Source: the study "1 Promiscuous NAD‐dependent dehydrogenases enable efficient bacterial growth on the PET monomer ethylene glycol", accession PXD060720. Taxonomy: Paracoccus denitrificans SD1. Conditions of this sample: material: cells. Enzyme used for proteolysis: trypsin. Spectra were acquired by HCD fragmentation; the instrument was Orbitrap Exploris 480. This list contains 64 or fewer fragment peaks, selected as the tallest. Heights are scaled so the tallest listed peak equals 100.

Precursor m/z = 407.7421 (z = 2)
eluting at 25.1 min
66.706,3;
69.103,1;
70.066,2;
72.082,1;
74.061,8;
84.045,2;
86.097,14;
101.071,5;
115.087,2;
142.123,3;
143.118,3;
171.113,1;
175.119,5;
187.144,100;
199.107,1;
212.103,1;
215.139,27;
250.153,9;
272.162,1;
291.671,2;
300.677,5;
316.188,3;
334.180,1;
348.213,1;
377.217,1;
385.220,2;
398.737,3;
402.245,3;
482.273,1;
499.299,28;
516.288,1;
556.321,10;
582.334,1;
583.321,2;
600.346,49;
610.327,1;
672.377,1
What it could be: {"TITPNIR": "98%"}
Calculated mass: 813.4709 Da; Precursor error: -1.5 ppm; Explained intensity: 88%; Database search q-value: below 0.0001; Organism: Paracoccus denitrificans
Labelled peaks:
66.706,3 unknown;
69.103,1 unknown;
70.066,2 immonium P;
72.082,1 unknown;
74.061,8 a1;
84.045,2 unknown;
86.097,14 immonium L/I;
101.071,5 unknown;
115.087,2 unknown;
142.123,3 unknown;
143.118,3 unknown;
171.113,1 internal-TP-28;
175.119,5 y1;
187.144,100 a2;
199.107,1 internal-TP;
212.103,1 internal-PN;
215.139,27 b2;
250.153,9 y4^2;
272.162,1 unknown;
291.671,2 y5-18^2;
300.677,5 y5^2;
316.188,3 b3;
334.180,1 unknown;
348.213,1 y6-18^2;
377.217,1 unknown;
385.220,2 y3-17;
398.737,3 parent-18^2;
402.245,3 y3;
482.273,1 y4-17;
499.299,28 y4;
516.288,1 unknown;
556.321,10 unknown;
582.334,1 y5-18;
583.321,2 y5-17;
600.346,49 y5;
610.327,1 unknown;
672.377,1 unknown